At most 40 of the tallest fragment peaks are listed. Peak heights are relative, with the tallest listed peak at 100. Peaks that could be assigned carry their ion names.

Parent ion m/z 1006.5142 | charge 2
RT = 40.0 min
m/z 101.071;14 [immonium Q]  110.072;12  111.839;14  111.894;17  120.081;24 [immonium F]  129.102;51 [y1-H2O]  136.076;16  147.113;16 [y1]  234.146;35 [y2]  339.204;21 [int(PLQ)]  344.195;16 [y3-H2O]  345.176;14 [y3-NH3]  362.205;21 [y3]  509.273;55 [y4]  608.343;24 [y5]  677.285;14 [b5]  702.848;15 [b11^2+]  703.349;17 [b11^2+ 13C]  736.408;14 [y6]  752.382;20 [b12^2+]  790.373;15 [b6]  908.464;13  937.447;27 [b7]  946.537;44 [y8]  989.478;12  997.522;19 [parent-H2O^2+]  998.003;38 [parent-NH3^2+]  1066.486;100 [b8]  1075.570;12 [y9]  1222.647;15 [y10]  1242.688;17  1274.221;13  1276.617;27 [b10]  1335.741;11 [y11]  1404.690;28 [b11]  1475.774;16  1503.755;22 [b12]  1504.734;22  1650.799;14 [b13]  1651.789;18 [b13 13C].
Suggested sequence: FRDEELFEPLQVFQSK
Chance of being right: 99%
Elemental formula: C93H138N22O28
Error: +4.3 ppm
Intensity explained: 83%
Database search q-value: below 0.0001
Species: Methanococcus maripaludis

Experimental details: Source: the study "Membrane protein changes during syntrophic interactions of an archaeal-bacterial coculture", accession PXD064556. Species in the dataset: Nitratidesulfovibrio vulgaris str. Hildenborough and Methanococcus maripaludis S2. Digestion: trypsin. Instrument and fragmentation method: Orbitrap Exploris 480, HCD.